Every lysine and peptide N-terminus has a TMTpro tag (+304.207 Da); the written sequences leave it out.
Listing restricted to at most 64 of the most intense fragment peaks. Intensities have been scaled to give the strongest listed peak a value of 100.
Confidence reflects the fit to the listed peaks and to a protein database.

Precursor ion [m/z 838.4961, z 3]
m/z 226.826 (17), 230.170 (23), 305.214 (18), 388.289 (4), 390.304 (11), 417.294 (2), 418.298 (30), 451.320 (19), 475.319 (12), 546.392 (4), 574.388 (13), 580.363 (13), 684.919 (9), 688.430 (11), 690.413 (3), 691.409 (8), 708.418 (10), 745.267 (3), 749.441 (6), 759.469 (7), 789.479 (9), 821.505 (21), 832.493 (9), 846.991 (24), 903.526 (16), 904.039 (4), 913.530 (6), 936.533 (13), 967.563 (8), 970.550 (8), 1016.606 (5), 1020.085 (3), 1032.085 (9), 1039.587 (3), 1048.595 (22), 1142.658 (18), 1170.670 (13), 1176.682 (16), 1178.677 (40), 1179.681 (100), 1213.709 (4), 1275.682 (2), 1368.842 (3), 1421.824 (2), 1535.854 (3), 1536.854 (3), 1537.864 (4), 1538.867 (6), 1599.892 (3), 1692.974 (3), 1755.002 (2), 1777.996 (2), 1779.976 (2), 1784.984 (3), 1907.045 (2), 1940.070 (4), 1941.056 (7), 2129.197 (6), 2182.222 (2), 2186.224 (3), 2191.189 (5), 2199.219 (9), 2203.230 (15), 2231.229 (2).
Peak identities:
* 451.320 = y1
* 580.363 = y2
* 708.418 = y3
* 821.505 = y4
* 936.533 = y5
* 1368.842 = y6
* 684.919 = y6(2+)
* 749.441 = y7(2+)
* 1755.002 = y10
* 913.530 = y11(2+)
* 970.550 = y12(2+)
* 1020.085 = y13(2+)
* 1048.595 = y14(2+)
* 418.298 = b1
* 475.319 = b2
* 574.388 = b3
* 688.430 = b4
* 759.469 = b5
* 903.526 = b7
* 1016.606 = b8
* 789.479 = b10(2+)
* 1692.974 = b11
* 846.991 = b11(2+)
* 967.563 = b13(2+)
* 1032.085 = b14(2+)
* 690.413 = y3-18
* 1039.587 = y14-18(2+)
* 390.304 = a1
* 546.392 = a3
* 832.493 = precursor-18(3+)
* 305.214 = tag ion
Proposed peptide: IGVNAGSLEKDLQEK
Confidence: 99%
Mods: only the fixed ones; Elemental formula: C92[13C]21H192N22[15N]6O34; Precursor mass error: -0.7 ppm; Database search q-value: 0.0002; Order taken from the database: G6-S7

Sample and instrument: Peptides were generated by digestion with trypsin. Run on Orbitrap Fusion Lumos.